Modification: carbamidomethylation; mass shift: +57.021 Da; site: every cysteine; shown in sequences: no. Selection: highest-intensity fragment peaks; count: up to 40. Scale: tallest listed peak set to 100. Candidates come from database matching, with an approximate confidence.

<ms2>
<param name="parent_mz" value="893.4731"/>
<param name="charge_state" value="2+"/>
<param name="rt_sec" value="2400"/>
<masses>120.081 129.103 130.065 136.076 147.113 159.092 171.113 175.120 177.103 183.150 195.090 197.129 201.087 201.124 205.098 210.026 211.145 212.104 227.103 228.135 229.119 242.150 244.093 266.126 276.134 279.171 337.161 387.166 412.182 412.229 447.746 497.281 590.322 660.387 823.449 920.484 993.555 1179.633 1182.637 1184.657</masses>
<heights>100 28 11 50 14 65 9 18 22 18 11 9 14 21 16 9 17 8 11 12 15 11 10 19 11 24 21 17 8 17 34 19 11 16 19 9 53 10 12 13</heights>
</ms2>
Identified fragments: F immonium = 120.081; Y immonium = 136.076; W immonium = 159.092; AV internal = 171.113; GF-CO internal = 177.103; PI-CO internal = 183.150; b2 = 195.090; AE internal = 201.087; GF internal = 205.098; PI internal = 211.145; b3 = 266.126; AGF internal = 276.134; y2 = 279.171; b4 = 337.161; WAE internal = 387.166; b8++ = 412.229; b9++ = 447.746; b10++ = 497.281; b11++ = 590.322; b7 = 660.387; b8 = 823.449; b10 = 993.555; b11 = 1179.633
Call: GHAAPILYAVWAEAGFL (confident)
Modified residues: none | Elemental formula: C87H124N20O21 | Explained intensity: 73% | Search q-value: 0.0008 | Source protein: Transketolase (TKT, P29401) | Location: 76-92 | Protein's organism: Homo sapiens | Observed mass: 1784.932 Da | Peptide ends: one end was not made by the enzyme

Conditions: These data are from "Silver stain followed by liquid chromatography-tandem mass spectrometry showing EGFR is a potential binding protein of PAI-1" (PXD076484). Origin (species): Homo sapiens. Conditions of this sample: strain: Panc-1; material: pancreatic ductal adenocarcinoma cells; treatment: pull-down with bait Flag-PAI-1; extract: anti-Flag immunoprecipitate. Peptides were generated by digestion with trypsin. How were the spectra acquired? On Q Exactive Plus, using HCD.